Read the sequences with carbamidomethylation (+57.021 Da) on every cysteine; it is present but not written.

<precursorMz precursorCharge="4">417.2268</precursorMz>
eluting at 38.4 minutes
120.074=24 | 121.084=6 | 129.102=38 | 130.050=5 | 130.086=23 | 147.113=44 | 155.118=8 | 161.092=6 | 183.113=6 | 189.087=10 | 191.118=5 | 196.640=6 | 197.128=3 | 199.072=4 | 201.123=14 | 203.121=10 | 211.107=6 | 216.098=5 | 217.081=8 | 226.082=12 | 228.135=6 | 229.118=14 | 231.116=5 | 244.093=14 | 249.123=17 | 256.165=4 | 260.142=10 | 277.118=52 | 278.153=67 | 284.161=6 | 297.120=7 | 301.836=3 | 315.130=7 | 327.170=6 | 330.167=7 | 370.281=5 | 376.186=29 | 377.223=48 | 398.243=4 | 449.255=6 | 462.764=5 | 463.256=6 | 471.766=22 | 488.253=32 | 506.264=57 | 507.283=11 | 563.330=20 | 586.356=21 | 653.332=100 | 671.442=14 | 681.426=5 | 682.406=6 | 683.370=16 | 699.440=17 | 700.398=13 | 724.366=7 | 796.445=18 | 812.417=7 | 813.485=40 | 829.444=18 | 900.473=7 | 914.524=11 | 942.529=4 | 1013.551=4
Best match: KKLSEINEAFEVMK (99%)
Mods: none | Calculated monoisotopic mass: 1664.8807 Da | Precursor mass error: -1.6 ppm | Bonds covered: 11 of 13 | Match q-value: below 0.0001 | Protein's organism: Sordaria macrospora | Stretches of unproven order: S4-E5
Peaks accounted for: 147.11 y(1); 278.15 y(2); 377.22 y(3); 506.26 y(4); 653.33 y(5); 327.17 y(5)++; 724.37 y(6); 129.10 b(2)++; 370.28 b(3); 586.36 b(5); 699.44 b(6); 813.49 b(7); 942.53 b(8); 471.77 b(8)++; 507.28 b(9)++; 130.09 y(1)-NH3; 260.14 y(2)-H2O; 488.25 y(4)-H2O; 681.43 b(6)-H2O; 398.24 b(7)-H2O++; 462.76 b(8)-H2O++; 463.26 b(8)-NH3++; 671.44 a(6); 914.52 a(8); 183.11 int LS-H2O; 189.09 int SE-CO; 199.07 int SE-H2O; 201.12 int LS; 203.12 int VM-CO; 211.11 int EV-H2O; 216.10 int NE-CO; 217.08 int SE; 226.08 int NE-H2O; 228.14 int IN; 229.12 int EV; 231.12 int VM; 244.09 int NE; 249.12 int FE-CO; 277.12 int FE; 297.12 int NEA-H2O; 315.13 int NEA; 330.17 int LSE; 376.19 int FEV

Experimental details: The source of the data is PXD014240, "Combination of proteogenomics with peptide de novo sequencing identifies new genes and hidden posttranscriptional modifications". The specimen is from Sordaria macrospora. Sample conditions: strain: R19027 (wild type); genotype: wild type; genome: PRJNA391581; material: mycelium; time: 7 days; medium: BMM liquid medium; method: trypsin digestion, pH 8. Digest: trypsin.